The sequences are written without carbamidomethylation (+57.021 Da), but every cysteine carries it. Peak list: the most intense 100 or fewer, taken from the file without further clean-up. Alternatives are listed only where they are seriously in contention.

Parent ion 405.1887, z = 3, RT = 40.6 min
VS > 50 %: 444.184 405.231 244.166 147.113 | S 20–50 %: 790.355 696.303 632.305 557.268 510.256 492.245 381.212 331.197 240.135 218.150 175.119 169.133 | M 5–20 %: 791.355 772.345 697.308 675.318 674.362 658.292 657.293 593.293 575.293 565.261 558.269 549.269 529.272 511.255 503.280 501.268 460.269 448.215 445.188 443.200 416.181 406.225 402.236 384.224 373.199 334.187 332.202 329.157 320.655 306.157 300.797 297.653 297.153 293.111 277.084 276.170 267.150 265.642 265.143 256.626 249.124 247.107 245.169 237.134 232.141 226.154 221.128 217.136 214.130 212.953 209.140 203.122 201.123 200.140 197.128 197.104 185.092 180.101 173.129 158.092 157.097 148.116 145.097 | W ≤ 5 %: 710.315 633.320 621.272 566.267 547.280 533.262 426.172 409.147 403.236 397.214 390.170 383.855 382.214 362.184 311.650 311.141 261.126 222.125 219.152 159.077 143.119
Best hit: GRN[+0.9840]DLM[+15.9949]EYAK
Estimated probability: 98%
Monoisotopic mass: 1212.5445 Da
Explained intensity: 36%
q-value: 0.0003
Protein match: Argininosuccinate synthase (Ass1, P09034)
Organism: Rattus norvegicus
Residues whose order the peaks leave open: G1-R2
Annotation:
147.11 → y1
218.15 → y2
381.21 → y3
510.26 → y4
657.29 → y5
443.20 → y7++
214.13 → b2
329.16 → b3
444.18 → b4
557.27 → b5
200.14 → y2-H2O
201.12 → y2-NH3
492.25 → y4-H2O
593.29 → y5-CH4SO
197.10 → b2-NH3
426.17 → b4-H2O
529.27 → a5
383.86 → p-CH4SO+++
390.17 → LM[+15.9949]E internal
148.12 → y1 13C
219.15 → y2 13C
382.21 → y3 13C
445.19 → b4 13C
511.26 → y4 13C
558.27 → b5 13C
658.29 → y5 13C

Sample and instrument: Organism(s): Rattus norvegicus. For digestion, trypsin was used. Instrument used: Q Exactive. Fragmentation used: HCD.